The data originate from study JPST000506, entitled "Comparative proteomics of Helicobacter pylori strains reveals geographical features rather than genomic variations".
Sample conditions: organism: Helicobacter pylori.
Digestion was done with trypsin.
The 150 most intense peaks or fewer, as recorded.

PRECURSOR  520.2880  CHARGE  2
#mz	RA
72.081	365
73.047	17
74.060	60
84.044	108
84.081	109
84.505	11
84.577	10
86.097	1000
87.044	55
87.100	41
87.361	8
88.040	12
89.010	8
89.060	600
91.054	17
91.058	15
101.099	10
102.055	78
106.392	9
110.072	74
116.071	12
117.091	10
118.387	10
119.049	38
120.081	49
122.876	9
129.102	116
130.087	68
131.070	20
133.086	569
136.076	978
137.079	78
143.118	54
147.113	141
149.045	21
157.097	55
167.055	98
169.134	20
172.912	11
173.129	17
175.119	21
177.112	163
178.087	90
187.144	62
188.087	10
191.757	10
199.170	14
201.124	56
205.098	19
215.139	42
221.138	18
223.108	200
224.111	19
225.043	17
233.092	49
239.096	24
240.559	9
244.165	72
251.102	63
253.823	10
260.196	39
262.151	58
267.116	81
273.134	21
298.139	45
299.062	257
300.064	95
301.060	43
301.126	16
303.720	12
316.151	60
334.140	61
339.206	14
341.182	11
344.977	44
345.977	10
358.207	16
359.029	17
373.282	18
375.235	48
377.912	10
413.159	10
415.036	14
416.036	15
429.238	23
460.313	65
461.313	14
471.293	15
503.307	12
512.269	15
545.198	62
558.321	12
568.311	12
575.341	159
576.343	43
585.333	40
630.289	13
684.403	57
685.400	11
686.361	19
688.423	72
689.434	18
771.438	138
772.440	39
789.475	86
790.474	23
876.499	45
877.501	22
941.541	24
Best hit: YSTLN(+0.98)SLIK, 0.99
Theoretical neutral mass: 1038.5597 Da; Precursor mass error: +1.7 ppm; Share of listed intensity explained: 49%; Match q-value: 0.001; Neutral mass: 1038.561 Da; Order taken from the database: none
Ions assigned:
147.11,y(1)+
260.20,y(2)+
373.28,y(3)+
460.31,y(4)+
575.34,y(5)+
688.42,y(6)+
789.48,y(7)+
876.50,y(8)+
251.10,b(2)+
129.10,y(1)-H2O+
130.09,y(1)-NH3+
558.32,y(5)-NH3+
233.09,b(2)-H2O+
334.14,b(3)-H2O+
223.11,a(2)+
173.13,int SL-CO
187.14,int TL-CO
201.12,int SL
215.14,int TL
298.14,int LN(+0.98)S-H2O
316.15,int LN(+0.98)S
429.24,int LN(+0.98)SL
74.06,imm T
84.08,imm K-NH3
86.10,imm L/I
136.08,imm Y
87.10,imm L/I 13C
137.08,imm Y 13C
224.11,a(2)+ 13C
461.31,y(4)+ 13C
576.34,y(5)+ 13C
790.47,y(7)+ 13C
877.50,y(8)+ 13C